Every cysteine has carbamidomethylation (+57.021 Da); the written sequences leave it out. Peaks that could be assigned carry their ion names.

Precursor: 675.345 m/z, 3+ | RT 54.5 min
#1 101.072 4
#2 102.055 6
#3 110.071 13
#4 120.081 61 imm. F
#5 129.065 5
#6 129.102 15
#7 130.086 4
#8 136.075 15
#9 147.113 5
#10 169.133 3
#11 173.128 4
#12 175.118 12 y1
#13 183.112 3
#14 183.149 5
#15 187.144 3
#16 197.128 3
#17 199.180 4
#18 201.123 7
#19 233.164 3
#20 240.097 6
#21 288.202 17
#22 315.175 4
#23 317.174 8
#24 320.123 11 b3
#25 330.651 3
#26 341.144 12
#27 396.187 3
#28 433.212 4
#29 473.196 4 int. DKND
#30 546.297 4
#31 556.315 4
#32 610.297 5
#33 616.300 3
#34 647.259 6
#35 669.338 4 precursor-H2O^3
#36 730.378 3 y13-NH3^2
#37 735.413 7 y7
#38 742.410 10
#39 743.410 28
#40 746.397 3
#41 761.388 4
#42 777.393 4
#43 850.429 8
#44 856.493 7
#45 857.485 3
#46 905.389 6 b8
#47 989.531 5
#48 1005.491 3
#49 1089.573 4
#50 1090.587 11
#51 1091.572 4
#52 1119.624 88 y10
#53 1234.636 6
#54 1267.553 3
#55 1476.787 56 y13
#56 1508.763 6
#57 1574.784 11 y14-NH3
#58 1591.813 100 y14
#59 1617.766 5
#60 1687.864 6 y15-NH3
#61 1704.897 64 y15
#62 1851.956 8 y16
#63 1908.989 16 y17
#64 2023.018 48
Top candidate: DGFIDKNDLRDTFAALGR [99%]
Mods: none
Molecular formula: C88H138N26O29
Monoisotopic mass: 2023.0123 Da
Matched intensity: 57%
Bonds covered: 8 of 17

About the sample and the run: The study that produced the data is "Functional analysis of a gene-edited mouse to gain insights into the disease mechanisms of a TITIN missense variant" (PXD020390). The sample was prepared from Mus musculus. Sample details: material: heart. Digestion of the proteins employed trypsin. The spectra were recorded on Q Exactive.